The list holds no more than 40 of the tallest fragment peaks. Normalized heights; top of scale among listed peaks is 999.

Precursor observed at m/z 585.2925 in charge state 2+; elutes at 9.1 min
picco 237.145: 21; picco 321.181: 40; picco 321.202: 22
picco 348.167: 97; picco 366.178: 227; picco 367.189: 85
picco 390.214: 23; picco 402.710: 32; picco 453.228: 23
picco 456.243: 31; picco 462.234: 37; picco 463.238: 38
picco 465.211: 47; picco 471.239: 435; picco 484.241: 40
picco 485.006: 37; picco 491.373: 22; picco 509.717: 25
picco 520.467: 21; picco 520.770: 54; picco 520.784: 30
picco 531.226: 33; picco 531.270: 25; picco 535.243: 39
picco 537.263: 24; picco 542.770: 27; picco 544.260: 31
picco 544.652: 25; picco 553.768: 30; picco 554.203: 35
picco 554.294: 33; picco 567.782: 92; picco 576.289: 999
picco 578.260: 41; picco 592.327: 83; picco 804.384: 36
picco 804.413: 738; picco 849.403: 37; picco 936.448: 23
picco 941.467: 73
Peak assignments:
ion	m/z
y3	321.181
b3-H2O	348.167
b3	366.178
y8²⁺	402.710
y9-H2O²⁺	462.234
b4	463.238
y9²⁺	471.239
internal PDTGI	484.241
y10²⁺	520.770
precursor-H2O²⁺	576.289
b5	578.260
y6	592.327
y8	804.413
b8	849.403
b9	936.448
y9	941.467
Top candidate: Q(+0.98)VHPDTGISSK [99%]
Modifications: deamidation on Q1 | Monoisotopic mass: 1168.5724 Da | Matched intensity: 79% | Cleavages seen: 7 of 10 | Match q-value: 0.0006 | Stretches of unproven order: T6-I8, S10-K11

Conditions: Source species: Bos taurus. Sample conditions: material: feces; setting: rewilded free-ranging herd, forest and coastal foraging; extract: microbial cell protein, in-gel tryptic digest. The peptides come from proteins digested with trypsin. The experiment used timsTOF Pro as its mass spectrometer.